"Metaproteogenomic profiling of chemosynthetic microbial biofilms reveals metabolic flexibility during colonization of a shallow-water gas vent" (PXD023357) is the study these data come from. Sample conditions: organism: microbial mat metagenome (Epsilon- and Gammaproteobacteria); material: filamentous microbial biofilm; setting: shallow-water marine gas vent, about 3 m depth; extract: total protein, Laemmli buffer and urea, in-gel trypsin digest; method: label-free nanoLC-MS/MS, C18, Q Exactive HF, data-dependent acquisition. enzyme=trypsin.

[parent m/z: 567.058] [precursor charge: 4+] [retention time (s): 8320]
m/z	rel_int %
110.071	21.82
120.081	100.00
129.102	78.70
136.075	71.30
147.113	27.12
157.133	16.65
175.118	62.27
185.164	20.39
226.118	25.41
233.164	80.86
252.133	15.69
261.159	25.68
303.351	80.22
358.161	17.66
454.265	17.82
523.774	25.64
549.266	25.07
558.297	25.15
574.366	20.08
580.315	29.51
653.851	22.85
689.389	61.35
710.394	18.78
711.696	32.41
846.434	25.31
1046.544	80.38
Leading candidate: AKDYAPSIIFIDEIDTIGKR (90%)
Molecular formula: C103H165N25O32
Monoisotopic mass: 2264.2052 Da
Bonds covered: 8 of 19
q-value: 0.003
Neutral mass: 2264.203 Da
Fragment annotation: 120.081 F immonium, 136.075 Y immonium, 175.118 y1+, 233.164 int IF-CO, 261.159 int IF, 358.161 int IDE, 523.774 y9++, 549.266 b5+, 574.366 y5+, 580.315 y10++, 653.851 y11++, 689.389 y6+, 710.394 y12++, 846.434 b8+, 1046.544 y9+